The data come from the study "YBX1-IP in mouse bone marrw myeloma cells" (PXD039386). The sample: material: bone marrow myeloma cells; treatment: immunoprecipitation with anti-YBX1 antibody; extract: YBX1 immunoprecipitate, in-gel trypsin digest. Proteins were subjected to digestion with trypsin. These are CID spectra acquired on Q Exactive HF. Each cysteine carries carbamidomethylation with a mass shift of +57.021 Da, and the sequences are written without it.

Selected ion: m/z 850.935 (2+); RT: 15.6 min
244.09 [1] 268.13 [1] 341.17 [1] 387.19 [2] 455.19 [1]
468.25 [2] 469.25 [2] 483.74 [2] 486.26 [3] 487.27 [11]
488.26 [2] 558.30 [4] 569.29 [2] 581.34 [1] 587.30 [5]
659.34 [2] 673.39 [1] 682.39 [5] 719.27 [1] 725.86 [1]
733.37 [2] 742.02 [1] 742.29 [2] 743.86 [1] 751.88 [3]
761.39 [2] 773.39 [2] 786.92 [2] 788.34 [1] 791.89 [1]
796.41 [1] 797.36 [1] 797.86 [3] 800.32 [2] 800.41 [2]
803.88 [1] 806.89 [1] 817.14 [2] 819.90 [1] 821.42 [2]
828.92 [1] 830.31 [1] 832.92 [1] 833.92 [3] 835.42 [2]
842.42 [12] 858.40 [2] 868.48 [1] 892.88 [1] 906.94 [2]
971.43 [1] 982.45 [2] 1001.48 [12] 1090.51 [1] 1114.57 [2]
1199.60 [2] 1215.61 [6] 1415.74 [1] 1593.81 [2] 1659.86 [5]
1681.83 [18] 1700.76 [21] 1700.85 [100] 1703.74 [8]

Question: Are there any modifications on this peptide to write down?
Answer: No reportable modification.

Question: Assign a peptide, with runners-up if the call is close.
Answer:
* TPSTVTLNNNTAPTNR | 0.99

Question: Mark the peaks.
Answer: 487.27 -> y4; 558.30 -> y5; 659.34 -> y6; 773.39 -> y7; 1001.48 -> y9; 1114.57 -> y10; 1215.61 -> y11; 751.88 -> y14++; 800.41 -> y15++; 387.19 -> b4; 587.30 -> b6; 469.25 -> y4-H2O; 791.89 -> y15-NH3++; 268.13 -> b3-H2O; 468.25 -> b5-H2O; 569.29 -> b6-H2O; 682.39 -> b7-H2O; 796.41 -> b8-H2O; 842.42 -> precursor-NH3++; 1700.85 -> precursor

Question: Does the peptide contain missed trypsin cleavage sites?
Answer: Count: 0.